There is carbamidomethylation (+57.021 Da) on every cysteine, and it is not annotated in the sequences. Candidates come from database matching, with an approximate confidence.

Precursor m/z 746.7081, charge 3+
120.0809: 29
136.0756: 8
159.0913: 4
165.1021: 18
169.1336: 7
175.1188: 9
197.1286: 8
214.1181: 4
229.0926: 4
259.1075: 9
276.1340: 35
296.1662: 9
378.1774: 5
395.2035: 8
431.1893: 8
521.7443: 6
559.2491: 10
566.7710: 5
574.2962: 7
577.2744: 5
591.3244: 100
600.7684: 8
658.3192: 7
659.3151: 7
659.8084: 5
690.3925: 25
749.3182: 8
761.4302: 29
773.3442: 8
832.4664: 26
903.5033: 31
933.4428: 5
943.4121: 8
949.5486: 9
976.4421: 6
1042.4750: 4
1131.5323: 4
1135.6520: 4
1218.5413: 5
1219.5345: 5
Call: FQPGFEQVDTSVAAAVPVYGR - 0.99
Chemical formula: C102H152N26O31 | Monoisotopic mass: 2237.1117 Da | Precursor mass error: -4.1 ppm | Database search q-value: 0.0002 | Protein: Esterase (lipO, A0A655I1V3) | Neutral mass: 2237.102 Da | Stretches of unproven order: F1-Q2, P3-F5, E6-V8, D9-V12, P17-V18, Y19-G20
Assigned peaks: 175.1188 y1; 395.2035 y3; 591.3244 y5; 296.1662 y5²⁺; 690.3925 y6; 761.4302 y7; 832.4664 y8; 903.5033 y9; 276.1340 b2; 577.2744 b5; 933.4428 b8; 378.1774 y3-NH3; 574.2962 y5-NH3; 259.1075 b2-NH3; 1218.5413 b11-H2O; 1219.5345 b11-NH3; 169.1336 internal VP-CO; 197.1286 internal VP; 214.1181 internal AAA; 431.1893 internal PGFE; 559.2491 internal PGFEQ; 658.3192 internal PGFEQV; 120.0809 immonium F; 136.0756 immonium Y

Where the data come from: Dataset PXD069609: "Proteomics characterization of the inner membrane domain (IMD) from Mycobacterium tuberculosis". The sample was sourced from Mycobacterium tuberculosis TBR27. Experimental condition: material: inner membrane domain fraction; medium: Middlebrook 7H9 with OADC. For digestion, trypsin was used. Instrument | Q Exactive.